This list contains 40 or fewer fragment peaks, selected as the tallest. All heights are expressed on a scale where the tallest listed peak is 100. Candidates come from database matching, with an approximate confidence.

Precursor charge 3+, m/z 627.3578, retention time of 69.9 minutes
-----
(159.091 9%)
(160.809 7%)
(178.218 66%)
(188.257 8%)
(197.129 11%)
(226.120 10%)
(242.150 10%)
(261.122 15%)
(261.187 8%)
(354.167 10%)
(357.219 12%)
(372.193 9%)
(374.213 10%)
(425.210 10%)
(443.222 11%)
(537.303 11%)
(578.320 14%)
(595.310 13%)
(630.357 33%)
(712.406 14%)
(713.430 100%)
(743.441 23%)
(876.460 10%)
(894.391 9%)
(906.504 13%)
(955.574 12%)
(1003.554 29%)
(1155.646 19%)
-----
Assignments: y6+ 713.430, y6++ 357.219, y7+ 955.574, y9+ 1155.646, b2+ 242.150, b3-NH3+ 354.167, b5-H2O+ 537.303, b6-NH3+ 595.310, internal PQ 226.120, internal AEK(gg) 443.222
ID: QLEALGLAEK(gg)PQLVTR, probability 90%
Modified residues: a diglycine remnant of ubiquitin on K10; Error: -0.6 ppm; Share of listed intensity explained: 41%; Bonds covered: 4 of 15; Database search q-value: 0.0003; Observed mass: 1879.052 Da; Order not fixed by the main ion series: Q1-L2, E3-L7, A8-E9, P11-R16

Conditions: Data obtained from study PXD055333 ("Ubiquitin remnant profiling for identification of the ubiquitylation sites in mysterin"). The sample comes from Homo sapiens. Conditions of this sample: strain: HEK293T; material: cells; genotype: mysterin RING finger mutant (H4014N) overexpression; extract: K-ε-GG ubiquitin remnant peptide enrichment. Peptides were produced with trypsin as the protease. Peptides were fragmented with HCD and the spectra were recorded on Orbitrap Fusion Lumos.